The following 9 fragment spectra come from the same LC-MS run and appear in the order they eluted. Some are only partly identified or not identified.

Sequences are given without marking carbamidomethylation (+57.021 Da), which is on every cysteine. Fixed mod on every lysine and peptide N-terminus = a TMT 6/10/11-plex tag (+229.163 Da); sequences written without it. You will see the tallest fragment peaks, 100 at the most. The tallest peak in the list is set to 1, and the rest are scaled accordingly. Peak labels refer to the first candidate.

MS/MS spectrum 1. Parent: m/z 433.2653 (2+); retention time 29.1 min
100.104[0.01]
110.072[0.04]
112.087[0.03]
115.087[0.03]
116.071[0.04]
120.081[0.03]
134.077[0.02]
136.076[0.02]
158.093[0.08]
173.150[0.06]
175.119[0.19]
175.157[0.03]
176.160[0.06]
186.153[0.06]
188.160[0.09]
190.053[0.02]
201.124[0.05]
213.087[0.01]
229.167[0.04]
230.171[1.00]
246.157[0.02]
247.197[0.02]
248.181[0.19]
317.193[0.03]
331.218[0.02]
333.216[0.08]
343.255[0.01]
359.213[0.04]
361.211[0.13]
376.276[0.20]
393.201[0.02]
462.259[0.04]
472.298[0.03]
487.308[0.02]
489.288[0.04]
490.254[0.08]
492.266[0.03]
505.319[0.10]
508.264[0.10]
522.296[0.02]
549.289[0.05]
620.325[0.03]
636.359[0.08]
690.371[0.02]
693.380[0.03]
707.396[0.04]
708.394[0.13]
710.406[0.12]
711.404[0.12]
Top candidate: no peptide assigned
Precursor neutral mass: 864.516 Da

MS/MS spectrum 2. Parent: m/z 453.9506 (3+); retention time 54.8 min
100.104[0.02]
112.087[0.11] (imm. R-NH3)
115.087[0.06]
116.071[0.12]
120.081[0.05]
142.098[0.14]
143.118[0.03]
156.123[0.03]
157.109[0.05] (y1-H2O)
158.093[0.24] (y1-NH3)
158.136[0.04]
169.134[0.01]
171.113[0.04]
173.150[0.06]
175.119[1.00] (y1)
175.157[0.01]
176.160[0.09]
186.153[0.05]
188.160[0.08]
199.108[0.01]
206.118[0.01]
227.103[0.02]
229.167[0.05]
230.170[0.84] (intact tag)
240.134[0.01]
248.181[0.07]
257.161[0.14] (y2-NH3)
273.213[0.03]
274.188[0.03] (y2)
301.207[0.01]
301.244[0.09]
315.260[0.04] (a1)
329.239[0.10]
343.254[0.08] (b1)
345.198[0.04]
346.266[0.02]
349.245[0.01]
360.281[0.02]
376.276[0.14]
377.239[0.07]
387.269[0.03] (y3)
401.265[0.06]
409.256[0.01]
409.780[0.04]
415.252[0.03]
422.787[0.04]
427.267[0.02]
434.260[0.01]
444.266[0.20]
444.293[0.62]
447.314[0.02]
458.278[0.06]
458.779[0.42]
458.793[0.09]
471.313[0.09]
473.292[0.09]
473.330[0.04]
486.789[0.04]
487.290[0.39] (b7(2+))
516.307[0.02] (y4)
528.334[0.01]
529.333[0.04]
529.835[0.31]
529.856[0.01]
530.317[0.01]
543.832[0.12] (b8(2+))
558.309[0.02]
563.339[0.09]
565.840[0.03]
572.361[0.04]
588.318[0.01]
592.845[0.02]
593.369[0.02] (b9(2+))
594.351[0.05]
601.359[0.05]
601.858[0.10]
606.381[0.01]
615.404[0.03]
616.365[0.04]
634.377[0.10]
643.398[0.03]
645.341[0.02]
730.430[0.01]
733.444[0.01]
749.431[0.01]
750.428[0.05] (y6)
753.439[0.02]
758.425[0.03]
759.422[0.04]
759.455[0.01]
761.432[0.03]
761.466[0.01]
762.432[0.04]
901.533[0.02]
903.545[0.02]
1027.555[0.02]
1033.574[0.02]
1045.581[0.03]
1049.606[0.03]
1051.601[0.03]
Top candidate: LGPLPHEIVR
Confidence: 35%
Runners-up: none in contention
Precursor neutral mass: 1358.830 Da

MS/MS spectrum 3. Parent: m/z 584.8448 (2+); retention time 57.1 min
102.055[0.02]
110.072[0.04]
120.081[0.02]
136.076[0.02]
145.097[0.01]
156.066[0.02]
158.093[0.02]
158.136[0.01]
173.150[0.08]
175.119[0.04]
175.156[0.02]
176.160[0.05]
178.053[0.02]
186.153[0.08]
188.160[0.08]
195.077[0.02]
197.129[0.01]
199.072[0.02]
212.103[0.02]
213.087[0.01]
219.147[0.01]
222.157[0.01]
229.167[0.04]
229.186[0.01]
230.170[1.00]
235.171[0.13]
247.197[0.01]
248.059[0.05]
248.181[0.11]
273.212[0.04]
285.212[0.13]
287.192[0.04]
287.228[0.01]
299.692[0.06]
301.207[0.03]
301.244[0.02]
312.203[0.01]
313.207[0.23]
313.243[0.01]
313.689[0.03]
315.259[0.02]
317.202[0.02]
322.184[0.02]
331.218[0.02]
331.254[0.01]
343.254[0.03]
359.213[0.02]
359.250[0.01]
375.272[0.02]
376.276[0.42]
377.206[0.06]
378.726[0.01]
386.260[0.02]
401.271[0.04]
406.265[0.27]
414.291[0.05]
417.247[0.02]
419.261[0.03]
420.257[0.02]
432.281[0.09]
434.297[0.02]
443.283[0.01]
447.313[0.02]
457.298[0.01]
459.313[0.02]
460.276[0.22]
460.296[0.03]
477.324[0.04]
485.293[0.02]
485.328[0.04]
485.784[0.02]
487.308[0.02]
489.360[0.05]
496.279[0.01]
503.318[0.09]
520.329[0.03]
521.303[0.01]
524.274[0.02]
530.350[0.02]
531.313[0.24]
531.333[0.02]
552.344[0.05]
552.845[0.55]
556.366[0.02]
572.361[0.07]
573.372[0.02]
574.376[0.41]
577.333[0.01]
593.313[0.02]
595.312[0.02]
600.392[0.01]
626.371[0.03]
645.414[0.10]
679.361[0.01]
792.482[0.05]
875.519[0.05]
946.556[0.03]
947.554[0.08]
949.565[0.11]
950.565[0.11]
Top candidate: no reliable match
Precursor neutral mass: 1167.675 Da

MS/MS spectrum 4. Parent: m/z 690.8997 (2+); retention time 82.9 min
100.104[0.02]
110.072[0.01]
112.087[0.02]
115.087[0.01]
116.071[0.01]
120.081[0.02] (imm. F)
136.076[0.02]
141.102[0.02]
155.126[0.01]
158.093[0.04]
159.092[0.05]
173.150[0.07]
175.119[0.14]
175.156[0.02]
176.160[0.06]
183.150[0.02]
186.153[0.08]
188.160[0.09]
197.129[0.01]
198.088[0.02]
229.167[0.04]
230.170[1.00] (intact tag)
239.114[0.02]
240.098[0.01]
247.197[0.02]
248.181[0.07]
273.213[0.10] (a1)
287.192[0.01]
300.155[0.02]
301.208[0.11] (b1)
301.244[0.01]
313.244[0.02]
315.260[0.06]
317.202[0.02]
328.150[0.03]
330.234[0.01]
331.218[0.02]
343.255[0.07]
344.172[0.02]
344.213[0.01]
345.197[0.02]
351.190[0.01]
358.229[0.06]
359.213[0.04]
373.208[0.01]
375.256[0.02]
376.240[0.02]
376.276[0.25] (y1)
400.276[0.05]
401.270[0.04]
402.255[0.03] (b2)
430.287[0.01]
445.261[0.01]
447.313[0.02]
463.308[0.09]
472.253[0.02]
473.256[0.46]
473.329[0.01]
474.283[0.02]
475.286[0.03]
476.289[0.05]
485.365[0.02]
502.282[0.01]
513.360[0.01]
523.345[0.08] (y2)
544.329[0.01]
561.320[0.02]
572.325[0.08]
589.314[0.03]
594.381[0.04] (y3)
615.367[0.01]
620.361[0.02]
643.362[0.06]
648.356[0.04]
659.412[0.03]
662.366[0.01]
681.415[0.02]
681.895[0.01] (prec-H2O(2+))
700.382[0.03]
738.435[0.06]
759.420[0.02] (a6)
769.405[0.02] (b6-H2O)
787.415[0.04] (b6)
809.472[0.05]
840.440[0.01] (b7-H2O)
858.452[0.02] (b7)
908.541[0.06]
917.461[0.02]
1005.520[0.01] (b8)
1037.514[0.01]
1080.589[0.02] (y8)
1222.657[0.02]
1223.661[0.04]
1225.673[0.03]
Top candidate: ATDAQAAFK
Confidence: 50%
Runners-up: none in contention
Precursor neutral mass: 1379.785 Da

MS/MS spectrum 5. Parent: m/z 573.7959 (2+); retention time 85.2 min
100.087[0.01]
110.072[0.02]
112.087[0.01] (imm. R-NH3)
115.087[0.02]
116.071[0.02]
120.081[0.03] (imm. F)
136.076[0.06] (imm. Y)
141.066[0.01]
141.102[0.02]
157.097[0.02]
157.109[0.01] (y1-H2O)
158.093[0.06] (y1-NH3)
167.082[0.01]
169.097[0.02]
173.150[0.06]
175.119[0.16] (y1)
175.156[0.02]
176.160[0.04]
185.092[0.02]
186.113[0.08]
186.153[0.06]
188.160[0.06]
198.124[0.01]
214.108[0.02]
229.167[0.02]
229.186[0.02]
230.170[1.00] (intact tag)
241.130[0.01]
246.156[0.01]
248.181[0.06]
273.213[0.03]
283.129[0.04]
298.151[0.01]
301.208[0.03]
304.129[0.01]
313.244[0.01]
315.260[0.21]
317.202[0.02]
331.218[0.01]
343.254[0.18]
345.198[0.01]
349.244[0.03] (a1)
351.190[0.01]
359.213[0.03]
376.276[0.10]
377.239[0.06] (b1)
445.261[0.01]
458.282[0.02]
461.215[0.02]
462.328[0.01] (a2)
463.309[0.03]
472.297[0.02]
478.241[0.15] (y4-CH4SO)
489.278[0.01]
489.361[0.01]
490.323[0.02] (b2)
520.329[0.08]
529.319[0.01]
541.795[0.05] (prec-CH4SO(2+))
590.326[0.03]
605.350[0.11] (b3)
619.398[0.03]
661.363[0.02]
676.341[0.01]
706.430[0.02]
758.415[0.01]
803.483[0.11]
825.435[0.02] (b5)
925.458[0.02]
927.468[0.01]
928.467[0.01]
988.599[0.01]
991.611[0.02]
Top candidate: FIDYGM(ox)R
Confidence: 60%
Runners-up: none in contention
Precursor neutral mass: 1145.577 Da

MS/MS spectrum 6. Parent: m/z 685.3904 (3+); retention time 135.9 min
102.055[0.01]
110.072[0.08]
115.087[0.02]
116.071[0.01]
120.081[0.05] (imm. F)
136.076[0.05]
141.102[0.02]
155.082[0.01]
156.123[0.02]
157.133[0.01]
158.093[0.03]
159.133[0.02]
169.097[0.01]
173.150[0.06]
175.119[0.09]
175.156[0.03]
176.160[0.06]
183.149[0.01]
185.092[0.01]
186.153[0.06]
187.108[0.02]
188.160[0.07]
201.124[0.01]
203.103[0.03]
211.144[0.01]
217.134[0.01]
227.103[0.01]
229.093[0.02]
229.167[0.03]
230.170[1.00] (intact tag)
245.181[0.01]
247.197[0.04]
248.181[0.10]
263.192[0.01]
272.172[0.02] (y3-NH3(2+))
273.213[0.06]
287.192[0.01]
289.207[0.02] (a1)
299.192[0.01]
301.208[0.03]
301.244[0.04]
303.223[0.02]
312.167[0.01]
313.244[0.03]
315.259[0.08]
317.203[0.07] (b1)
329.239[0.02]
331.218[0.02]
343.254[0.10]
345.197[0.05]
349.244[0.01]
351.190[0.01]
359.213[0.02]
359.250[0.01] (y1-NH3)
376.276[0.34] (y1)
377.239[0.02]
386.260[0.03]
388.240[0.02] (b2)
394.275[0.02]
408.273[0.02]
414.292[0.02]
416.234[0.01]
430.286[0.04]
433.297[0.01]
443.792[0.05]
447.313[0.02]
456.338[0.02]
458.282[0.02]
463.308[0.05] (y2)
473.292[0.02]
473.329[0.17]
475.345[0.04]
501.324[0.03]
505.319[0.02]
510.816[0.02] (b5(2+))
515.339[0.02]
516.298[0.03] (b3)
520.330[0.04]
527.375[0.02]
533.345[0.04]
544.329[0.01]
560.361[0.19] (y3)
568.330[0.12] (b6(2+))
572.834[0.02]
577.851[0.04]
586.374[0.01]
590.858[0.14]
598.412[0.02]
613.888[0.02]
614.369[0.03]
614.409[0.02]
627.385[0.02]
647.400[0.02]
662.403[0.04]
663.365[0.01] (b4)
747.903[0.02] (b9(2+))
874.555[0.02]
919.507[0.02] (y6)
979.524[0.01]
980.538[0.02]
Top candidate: SAQFKDPFDPSK
Confidence: 95%
Runners-up: none in contention
PTMs: only the fixed ones
Chemical formula: C86[13C]12H151N18[15N]3O26
Calculated mass: 2053.1453 Da
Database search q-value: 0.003
Protein's organism: Emiliania huxleyi
Precursor neutral mass: 2053.149 Da

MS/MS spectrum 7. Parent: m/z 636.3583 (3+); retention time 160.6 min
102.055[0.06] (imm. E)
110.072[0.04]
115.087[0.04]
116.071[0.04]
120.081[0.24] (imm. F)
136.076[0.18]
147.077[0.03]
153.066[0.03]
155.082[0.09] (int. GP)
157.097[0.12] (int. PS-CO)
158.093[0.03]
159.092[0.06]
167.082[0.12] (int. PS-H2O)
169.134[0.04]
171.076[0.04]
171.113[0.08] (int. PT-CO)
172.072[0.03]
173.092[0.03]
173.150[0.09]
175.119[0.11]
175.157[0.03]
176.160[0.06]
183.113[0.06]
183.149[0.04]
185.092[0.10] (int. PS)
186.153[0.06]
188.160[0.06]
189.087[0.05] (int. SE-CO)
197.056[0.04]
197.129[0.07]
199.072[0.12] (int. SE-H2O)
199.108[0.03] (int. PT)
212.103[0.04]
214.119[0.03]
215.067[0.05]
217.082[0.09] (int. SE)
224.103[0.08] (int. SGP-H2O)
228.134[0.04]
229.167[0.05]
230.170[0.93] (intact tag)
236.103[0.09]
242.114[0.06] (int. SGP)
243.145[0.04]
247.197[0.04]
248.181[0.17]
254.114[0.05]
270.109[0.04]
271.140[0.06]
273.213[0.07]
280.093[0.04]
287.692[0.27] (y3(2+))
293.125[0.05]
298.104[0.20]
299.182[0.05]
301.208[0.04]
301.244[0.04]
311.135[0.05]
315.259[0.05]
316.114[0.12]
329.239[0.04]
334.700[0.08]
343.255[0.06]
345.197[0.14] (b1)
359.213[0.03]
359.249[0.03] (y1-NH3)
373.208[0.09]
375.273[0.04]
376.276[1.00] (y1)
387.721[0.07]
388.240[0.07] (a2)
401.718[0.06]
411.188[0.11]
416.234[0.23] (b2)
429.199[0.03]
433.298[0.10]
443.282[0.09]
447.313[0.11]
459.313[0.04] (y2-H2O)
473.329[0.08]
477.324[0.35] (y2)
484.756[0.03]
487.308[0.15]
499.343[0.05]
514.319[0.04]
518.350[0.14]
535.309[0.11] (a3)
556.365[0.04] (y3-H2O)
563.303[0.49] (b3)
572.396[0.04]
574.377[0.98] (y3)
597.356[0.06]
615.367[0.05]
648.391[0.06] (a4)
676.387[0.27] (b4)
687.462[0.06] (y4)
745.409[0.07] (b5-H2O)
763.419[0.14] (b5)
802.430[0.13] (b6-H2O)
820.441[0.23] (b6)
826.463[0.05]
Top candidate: DAFLSGPSSELPTK
Confidence: 98%
Runners-up: none in contention
PTMs: only the fixed ones
Chemical formula: C80[13C]8H141N17[15N]2O27
Calculated mass: 1906.0453 Da
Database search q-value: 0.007
Precursor neutral mass: 1906.053 Da

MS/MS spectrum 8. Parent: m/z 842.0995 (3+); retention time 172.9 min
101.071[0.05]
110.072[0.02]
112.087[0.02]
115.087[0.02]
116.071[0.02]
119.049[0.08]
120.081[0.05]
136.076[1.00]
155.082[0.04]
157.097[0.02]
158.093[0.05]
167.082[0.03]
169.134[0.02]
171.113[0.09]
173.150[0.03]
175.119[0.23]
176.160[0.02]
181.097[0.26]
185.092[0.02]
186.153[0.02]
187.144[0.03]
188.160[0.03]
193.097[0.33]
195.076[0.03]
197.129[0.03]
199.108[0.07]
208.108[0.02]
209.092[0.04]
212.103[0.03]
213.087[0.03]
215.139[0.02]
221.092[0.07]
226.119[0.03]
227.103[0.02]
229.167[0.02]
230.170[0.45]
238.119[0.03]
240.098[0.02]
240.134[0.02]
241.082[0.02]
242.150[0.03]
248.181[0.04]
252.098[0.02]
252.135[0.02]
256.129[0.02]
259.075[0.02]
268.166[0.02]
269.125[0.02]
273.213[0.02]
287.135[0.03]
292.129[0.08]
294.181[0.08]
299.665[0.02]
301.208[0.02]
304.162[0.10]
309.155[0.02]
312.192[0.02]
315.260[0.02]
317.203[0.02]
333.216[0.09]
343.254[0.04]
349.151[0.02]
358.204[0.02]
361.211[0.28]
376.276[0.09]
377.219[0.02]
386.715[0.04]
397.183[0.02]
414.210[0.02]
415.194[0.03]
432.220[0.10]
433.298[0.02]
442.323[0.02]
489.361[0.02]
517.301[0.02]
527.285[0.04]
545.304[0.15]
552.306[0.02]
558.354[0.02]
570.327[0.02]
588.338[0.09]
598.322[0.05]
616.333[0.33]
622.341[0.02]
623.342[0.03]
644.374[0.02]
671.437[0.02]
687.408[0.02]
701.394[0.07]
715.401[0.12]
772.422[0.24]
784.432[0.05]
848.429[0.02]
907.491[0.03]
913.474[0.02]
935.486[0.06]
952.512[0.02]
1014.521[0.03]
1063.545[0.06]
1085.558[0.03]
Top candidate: no peptide assigned
Precursor neutral mass: 2523.277 Da

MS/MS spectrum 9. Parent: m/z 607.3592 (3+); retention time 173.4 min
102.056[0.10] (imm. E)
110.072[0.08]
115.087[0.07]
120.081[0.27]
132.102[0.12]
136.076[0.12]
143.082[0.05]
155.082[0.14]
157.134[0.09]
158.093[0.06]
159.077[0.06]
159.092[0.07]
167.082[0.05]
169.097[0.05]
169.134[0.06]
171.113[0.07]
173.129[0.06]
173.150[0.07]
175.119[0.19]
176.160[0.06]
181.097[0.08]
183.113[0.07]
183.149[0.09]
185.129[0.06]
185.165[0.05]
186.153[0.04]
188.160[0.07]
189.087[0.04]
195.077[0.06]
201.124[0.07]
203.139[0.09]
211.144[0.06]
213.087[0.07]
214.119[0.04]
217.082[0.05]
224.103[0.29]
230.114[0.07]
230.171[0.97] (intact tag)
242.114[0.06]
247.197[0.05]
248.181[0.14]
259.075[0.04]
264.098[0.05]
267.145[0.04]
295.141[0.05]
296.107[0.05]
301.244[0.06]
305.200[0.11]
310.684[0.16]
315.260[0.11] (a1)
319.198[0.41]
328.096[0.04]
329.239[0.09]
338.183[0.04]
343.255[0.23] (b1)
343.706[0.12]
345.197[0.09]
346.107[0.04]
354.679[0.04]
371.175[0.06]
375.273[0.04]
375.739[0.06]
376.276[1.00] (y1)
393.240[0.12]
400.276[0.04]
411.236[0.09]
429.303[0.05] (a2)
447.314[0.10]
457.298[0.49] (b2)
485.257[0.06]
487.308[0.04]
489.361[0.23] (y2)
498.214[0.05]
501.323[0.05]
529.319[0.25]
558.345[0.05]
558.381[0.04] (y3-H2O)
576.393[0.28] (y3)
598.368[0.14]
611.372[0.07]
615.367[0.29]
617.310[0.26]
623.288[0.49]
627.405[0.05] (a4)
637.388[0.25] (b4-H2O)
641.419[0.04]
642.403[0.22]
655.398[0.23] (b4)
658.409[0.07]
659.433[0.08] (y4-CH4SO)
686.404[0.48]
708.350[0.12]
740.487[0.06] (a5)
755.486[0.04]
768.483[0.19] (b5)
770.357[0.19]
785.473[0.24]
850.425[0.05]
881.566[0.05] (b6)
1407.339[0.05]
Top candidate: LNPTLLSEM(ox)SLK
Confidence: 95%
Runners-up: none in contention
PTMs: oxidation on M9
Chemical formula: C75[13C]8H144N16[15N]2O24S
Calculated mass: 1819.0531 Da
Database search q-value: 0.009
Precursor neutral mass: 1819.056 Da

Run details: Species: Emiliania huxleyi. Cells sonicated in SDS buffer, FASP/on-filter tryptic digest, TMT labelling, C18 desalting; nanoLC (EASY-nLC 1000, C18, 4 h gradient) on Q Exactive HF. The proteins underwent trypsin digestion. Acquisition details: instrument Q Exactive HF, fragmentation HCD.